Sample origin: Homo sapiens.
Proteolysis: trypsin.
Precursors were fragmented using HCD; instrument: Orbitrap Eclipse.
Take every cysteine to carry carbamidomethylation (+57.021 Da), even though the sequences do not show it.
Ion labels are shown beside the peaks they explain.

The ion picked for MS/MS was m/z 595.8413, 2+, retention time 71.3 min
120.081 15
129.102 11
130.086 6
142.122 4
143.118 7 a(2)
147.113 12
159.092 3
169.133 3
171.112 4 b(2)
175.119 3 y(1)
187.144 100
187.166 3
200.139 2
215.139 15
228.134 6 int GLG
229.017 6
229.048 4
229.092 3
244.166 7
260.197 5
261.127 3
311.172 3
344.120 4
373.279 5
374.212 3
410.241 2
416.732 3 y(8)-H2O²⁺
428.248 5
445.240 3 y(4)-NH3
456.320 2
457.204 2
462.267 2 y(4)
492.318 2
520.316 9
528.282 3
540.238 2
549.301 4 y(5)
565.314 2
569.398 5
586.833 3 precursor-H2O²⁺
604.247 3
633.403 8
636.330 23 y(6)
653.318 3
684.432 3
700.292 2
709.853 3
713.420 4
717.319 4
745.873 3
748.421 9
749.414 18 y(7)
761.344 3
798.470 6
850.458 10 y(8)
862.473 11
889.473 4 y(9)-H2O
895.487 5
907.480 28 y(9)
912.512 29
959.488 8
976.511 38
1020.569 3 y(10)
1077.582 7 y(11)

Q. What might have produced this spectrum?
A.
1) LGLGTLSSSLSR [0.99]
Probably co-isolated: TLNNDIM[Oxidation]LIK (2+), giving y(1) 147.113, b(2) 215.139, y(2) 260.197, y(3) 373.279, y(4) 520.316, y(5) 633.403, y(6) 748.421, y(7) 862.473, y(8) 976.511